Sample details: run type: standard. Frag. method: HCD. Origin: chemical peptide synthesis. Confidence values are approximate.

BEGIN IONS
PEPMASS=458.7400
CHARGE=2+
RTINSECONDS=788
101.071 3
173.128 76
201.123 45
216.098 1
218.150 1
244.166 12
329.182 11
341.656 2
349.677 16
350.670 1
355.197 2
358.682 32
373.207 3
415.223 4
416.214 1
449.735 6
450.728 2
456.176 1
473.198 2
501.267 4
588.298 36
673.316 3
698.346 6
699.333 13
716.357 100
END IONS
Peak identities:
y6 716.357
a2 173.128
b2 201.123
y5 588.298
y6++ 358.682
y6-H2O++ 349.677
y6-NH3 699.333
y2 244.166
b3 329.182
y6-H2O 698.346
precursor-H2O++ 449.735
y7++ 415.223
y4 501.267
Q immonium 101.071
y3 373.207
b6 673.316
y3-H2O 355.197
int. QSQE 473.198
b4 416.214
int. QS 216.098
Likeliest peptide: SIQSQEPK
Match probability: 0.99
Elemental formula: C38H65N11O15 | Backbone bonds with an ion: 6 of 7 | Observed mass: 915.465 Da